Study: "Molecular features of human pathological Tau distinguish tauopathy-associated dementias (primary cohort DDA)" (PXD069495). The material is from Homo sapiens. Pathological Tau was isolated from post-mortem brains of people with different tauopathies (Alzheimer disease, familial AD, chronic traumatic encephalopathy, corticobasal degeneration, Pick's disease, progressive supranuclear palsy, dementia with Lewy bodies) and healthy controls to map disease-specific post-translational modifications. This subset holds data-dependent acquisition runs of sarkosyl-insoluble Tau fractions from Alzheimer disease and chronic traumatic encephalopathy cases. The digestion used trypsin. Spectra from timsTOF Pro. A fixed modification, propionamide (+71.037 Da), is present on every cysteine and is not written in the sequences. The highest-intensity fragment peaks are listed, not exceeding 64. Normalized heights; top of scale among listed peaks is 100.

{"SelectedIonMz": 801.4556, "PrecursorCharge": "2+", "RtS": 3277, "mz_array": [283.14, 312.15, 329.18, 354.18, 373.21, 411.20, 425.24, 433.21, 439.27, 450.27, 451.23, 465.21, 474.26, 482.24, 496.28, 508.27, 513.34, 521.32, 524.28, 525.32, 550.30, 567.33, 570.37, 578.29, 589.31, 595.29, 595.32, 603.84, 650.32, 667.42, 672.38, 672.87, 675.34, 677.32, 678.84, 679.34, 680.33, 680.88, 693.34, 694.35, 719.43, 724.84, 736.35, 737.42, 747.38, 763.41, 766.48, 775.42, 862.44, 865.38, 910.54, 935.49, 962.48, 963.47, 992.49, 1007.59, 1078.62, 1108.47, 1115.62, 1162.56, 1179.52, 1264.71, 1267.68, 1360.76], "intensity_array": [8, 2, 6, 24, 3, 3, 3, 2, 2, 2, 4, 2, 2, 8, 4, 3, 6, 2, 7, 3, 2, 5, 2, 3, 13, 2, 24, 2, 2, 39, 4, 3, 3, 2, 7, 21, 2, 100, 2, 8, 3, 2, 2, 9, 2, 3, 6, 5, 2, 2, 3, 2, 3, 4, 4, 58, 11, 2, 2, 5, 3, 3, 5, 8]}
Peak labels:
ion	m/z
int. PGQ	283.14
int. PGQA	354.18
int. PGQAP	451.23
a6+	496.28
y5+	513.34
b6+	524.28
a7+	567.33
y6+	570.37
b7-NH3+	578.29
b7+	595.32
y13++	603.84
y7+	667.42
y15-NH3++	672.38
b8-NH3+	675.34
y15++	680.88
y16++	737.42
y8+	766.48
y10+	910.54
b11+	935.49
y11+	1007.59
y12+	1078.62
y15+	1360.76
Matches:
#1 GAIPGQAPGSVPGPGLVK, 0.99
Molecular formula: C72H120N20O21
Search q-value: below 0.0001
Source protein: Dynactin subunit 1 (DCTN1, Q14203)
Location: 1071-1088
Organism: Homo sapiens
Observed mass: 1600.897 Da